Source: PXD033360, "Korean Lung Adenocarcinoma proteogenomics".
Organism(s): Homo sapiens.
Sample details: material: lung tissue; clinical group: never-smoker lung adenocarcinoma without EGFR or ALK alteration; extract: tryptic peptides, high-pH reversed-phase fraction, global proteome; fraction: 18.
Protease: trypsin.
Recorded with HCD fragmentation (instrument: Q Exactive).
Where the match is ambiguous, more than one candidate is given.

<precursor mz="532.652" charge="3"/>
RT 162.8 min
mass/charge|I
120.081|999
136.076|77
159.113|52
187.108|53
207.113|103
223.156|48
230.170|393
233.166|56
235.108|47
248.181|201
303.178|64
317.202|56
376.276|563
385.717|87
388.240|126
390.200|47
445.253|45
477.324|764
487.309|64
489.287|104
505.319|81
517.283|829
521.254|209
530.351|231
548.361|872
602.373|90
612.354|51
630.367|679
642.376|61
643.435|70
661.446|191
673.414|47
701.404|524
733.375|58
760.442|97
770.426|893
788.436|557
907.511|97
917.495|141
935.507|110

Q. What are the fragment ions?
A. 120.081 (imm(F)), 770.426 (b6-H2O), 548.361 (y3), 517.283 (b3), 477.324 (y2), 630.367 (b4), 376.276 (y1), 788.436 (b6), 701.404 (b5), 230.170 (tag ion), 530.351 (y3-H2O), 661.446 (y4), 917.495 (b7-H2O), 388.240 (b2), 935.507 (b7), 489.287 (a3), 207.113 (internal SF-CO), 907.511 (a7), 760.442 (a6), 602.373 (a4), 643.435 (y4-H2O), 317.202 (b1), 612.354 (b4-H2O), 673.414 (a5), 235.108 (internal SF)

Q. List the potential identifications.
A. [TMT6plex]-SAELASFLATK[TMT6plex] (0.99)

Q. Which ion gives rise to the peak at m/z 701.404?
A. You are looking at b5 at m/z 701.404, which corresponds to the first 5 residues (SAELA), charge 1+.

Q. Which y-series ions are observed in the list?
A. y1, y2, y3 and y4.

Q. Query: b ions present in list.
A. b1, b2, b3, b4, b5, b6 and b7.